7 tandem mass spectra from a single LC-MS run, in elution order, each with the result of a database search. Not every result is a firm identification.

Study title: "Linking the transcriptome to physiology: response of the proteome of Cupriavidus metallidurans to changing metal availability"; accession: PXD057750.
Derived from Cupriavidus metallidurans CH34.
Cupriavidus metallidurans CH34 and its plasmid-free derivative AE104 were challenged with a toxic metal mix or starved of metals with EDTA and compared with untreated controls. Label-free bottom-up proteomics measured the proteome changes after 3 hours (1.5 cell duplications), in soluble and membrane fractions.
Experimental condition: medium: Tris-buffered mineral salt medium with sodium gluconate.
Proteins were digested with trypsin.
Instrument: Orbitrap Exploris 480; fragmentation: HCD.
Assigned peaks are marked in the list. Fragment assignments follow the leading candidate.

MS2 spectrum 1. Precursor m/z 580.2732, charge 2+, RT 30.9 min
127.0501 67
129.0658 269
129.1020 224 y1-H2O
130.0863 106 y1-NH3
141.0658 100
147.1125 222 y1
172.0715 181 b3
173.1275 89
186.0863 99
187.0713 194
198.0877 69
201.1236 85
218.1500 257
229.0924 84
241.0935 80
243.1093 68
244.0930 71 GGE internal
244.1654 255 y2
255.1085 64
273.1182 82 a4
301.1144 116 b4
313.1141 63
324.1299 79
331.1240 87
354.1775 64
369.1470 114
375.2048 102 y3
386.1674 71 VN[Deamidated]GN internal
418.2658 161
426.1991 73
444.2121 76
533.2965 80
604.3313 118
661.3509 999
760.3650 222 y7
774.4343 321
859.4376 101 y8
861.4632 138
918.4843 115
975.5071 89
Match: GGGEVN[Deamidated]GNVMPK
Match probability: 0.80
Competing matches: GGGEVNGN[Deamidated]VMPK (0.15)
Localization is not certain.

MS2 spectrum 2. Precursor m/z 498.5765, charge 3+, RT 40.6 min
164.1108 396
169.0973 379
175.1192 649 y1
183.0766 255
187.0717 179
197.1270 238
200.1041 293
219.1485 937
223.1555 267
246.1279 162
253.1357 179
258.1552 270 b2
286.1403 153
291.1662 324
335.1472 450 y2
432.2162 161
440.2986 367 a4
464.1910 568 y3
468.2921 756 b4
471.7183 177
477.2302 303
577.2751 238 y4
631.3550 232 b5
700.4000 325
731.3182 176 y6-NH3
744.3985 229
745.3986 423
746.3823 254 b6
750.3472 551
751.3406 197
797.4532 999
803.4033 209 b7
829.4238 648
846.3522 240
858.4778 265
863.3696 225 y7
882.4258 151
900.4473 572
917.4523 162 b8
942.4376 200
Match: RTPLYN[Deamidated]GNIEC[Carbamidomethyl]R
Match probability: 0.95

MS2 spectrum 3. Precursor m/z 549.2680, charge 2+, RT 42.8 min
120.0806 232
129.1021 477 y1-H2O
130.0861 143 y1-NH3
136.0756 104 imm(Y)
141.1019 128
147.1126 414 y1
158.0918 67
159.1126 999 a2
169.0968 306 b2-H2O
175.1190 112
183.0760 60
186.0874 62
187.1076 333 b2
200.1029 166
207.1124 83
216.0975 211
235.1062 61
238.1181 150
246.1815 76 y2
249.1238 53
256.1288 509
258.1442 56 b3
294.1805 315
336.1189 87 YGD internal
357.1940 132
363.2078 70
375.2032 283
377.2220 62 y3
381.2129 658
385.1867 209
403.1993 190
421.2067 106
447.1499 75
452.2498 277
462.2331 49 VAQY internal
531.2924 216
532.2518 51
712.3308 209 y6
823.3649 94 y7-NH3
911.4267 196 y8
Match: SVAQYGDMVK
Match probability: 0.99

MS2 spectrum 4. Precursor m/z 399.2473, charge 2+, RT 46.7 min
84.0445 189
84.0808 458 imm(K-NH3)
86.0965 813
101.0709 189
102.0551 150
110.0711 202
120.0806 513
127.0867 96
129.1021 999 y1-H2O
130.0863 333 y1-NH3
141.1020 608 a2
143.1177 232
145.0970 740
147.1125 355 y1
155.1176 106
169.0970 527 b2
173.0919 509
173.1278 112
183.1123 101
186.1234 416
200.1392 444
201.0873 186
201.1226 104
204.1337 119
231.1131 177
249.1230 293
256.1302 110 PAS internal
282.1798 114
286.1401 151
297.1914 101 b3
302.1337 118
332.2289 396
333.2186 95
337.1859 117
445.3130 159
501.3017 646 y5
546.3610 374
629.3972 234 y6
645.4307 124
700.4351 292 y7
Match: PAKPASVK
Match probability: 0.99

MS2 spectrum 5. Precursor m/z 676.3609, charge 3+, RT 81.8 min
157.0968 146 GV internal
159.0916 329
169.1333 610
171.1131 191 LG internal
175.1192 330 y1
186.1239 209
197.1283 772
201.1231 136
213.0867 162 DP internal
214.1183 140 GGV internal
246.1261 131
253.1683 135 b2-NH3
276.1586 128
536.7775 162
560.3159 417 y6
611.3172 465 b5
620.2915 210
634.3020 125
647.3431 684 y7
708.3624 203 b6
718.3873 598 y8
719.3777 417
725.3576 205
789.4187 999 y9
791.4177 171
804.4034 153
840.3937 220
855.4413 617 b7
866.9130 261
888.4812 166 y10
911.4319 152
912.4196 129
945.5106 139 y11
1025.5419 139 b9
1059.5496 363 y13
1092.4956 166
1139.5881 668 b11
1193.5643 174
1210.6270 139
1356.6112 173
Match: LRPEDPFLGGGVAASGAVASR
Match probability: 0.99

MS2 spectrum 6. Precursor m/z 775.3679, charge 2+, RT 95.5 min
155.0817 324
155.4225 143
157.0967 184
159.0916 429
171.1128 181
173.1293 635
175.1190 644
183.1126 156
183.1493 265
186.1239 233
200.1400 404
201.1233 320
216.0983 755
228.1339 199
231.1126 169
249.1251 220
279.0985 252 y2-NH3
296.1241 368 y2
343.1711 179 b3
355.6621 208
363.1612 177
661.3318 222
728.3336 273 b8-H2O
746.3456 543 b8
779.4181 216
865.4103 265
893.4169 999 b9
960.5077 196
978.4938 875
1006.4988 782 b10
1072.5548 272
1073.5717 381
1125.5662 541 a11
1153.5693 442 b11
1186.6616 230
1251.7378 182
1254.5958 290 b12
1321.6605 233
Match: RADGSGTTFIFTNY
Match probability: 0.85
Competing matches: RADGSTGTFIFTNY (0.05)
The order of two neighbouring residues is in doubt.

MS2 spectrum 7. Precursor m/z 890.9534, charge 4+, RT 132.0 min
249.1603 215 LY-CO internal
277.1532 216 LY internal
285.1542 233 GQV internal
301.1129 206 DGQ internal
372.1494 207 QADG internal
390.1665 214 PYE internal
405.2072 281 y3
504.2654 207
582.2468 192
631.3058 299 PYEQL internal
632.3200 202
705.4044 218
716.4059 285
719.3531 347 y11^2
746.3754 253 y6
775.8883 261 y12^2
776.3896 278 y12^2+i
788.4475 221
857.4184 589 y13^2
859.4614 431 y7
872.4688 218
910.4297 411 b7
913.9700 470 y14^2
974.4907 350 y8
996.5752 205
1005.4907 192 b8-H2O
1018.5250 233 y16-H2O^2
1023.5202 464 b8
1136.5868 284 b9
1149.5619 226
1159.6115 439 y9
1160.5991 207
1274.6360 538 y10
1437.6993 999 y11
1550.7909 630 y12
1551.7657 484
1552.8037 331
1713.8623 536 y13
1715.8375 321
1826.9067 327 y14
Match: YTKPYEQLLQADGQVLYIYDK[Carbamidomethyl]DLNQVTER
Match probability: 0.40